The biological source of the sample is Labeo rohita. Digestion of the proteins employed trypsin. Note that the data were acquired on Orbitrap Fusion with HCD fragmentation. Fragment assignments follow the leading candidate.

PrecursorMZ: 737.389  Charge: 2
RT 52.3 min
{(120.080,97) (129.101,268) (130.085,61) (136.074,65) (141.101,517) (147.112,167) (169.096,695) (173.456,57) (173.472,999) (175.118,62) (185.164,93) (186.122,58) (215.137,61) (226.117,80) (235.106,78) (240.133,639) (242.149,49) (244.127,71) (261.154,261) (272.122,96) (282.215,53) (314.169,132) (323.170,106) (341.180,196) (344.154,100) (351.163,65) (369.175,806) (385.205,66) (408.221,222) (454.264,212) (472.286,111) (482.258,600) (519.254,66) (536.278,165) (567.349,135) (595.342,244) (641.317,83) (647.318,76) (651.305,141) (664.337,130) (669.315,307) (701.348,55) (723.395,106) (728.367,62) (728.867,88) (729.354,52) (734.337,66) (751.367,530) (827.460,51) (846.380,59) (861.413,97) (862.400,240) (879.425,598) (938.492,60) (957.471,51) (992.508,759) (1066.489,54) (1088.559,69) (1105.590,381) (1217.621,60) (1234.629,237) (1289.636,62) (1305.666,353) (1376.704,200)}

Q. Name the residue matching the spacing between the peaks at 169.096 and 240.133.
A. It works out to 71.037, which fits alanine (A) (residue mass 71.037).

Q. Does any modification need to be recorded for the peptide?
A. The answer is no.

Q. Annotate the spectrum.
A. y1+ +K 147.112, y2+ +N 261.154, y3+ +F 408.221, y4+ +Q 536.278, y5+ +Q 664.337, y6+ +S 751.367, y7+ +Q 879.425, y8+ +L 992.508, y9+ +L 1105.590, y10+ +E 1234.629, y11+ +A 1305.666, y12+ +A 1376.704, b2+ +PA 169.096, b3+ +A 240.133, b4+ +E 369.175, b5+ +L 482.258, b6+ +L 595.342, b7+ +Q 723.395, b9+ +SQ 938.492, y1-H2O+ 129.101, y1-NH3+ 130.085, y2-NH3+ 244.127, y4-NH3+ 519.254, y6-NH3+ 734.337, y7-H2O+ 861.413, y7-NH3+ 862.400, y9-NH3+ 1088.559, b4-H2O+ 351.163, a2+ 141.101, a4+ 341.180, a5+ 454.264, a6+ 567.349, p-NH3++ 728.867, int(LQ) 242.149, int(AAE) 272.122, int(AEL) 314.169, int(QSQ) 344.154, int(AAEL) 385.205, imm. F 120.080

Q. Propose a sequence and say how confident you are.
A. PAAELLQSQQFNK
Conf.: very high, 99%
Next best: none found

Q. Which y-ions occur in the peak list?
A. y1, y2, y3, y4, y5, y6, y7, y8, y9, y10, y11 and y12.

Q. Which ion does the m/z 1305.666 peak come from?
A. The peak at m/z 1305.666 is assigned to y11+, which represents the last 11 residues (AELLQSQQFNK), charge 1+.